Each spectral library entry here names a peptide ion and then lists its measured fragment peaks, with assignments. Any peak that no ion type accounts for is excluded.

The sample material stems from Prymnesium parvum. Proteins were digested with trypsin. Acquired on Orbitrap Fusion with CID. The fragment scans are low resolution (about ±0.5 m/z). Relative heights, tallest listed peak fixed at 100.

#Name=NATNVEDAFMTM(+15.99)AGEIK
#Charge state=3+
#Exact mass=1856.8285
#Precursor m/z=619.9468
mass/charge | Height | label
1043.4 | 30 | y9
962.5 | 62 | b9
896.4 | 93 | y8
836.8 | 34 | y15++
815.4 | 67 | b8
799.8 | 64 | b15++
765.3 | 100 | y7
664.2 | 26 | y6
522.3 | 60 | y9++
517.3 | 84 | y5
446.1 | 40 | y4
389.3 | 26 | y3
260.3 | 53 | y2
Posterior probability: 99%

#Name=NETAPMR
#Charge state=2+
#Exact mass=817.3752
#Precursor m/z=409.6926
mass/charge | Height | label
575.4 | 41 | y5
474.3 | 11 | y4
417.3 | 1 | b4 M+1
416.3 | 7 | b4
403.2 | 13 | y3
400.8 | 100 | parent-H2O++
398.3 | 6 | b4-H2O
345.2 | 8 | b3
327.2 | 2 | b3-H2O
244.2 | 23 | b2
226.2 | 8 | b2-H2O
216.1 | 8 | a2
175.2 | 12 | y1
Posterior probability: 85%

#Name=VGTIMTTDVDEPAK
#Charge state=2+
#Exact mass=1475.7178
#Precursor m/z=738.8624
mass/charge | Height | label
1330.7 | 4 | b13
1220.6 | 7 | y11 M+1
1219.6 | 15 | y11
1163.5 | 9 | b11 M+1
1162.5 | 25 | b11
1145.5 | 3 | b11-H2O M+1
1144.4 | 5 | b11-H2O
1107.5 | 39 | y10 M+1
1106.5 | 100 | y10
1089.5 | 3 | y10-NH3
1034.5 | 9 | b10 M+1
1033.5 | 19 | b10
976.5 | 33 | y9 M+1
975.5 | 90 | y9
919.4 | 3 | b9 M+1
918.5 | 6 | b9
900.5 | 7 | b9-H2O
875.5 | 19 | y8 M+1
874.4 | 47 | y8
819.4 | 8 | b8
801.4 | 3 | b8-H2O
774.3 | 10 | y7 M+1
773.4 | 32 | y7
729.8 | 96 | parent-H2O++
704.4 | 7 | b7
686.4 | 6 | b7-H2O
658.3 | 16 | y6
651.9 | 10 | y12-H2O++
610.3 | 3 | y11++
603.3 | 4 | b6
586.4 | 5 | b6-H2O M+1
585.3 | 18 | b6-H2O
560.3 | 5 | y5 M+1
559.3 | 17 | y5
502.3 | 25 | b5
484.2 | 23 | b5-H2O
474.2 | 6 | a5
445.2 | 7 | y4 M+1
444.2 | 31 | y4
427.4 | 3 | y4-H2O M+1
426.3 | 12 | y4-H2O
372.3 | 4 | b4 M+1
371.3 | 17 | b4
353.2 | 20 | b4-H2O
343.3 | 8 | a4
315.2 | 25 | y3
258.1 | 11 | b3
240.2 | 7 | b3-H2O
Posterior probability: 99%